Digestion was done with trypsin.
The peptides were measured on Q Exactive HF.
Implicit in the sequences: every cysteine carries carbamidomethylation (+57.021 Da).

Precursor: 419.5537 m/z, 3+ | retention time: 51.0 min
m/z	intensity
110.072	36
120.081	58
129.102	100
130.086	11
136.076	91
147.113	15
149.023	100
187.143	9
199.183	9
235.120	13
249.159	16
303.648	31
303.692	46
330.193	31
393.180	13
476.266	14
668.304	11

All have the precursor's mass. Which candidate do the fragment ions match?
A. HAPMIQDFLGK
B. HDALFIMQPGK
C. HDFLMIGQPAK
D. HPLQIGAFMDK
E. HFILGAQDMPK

D - HPLQIGAFMDK.

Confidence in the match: high
Assignments: 110.072 (immonium H); 120.081 (immonium F); 129.102 (y1-H2O); 130.086 (y1-NH3); 147.113 (y1); 235.120 (b2); 330.193 (b3-H2O); 393.180 (y3); 476.266 (b4); 668.304 (y6)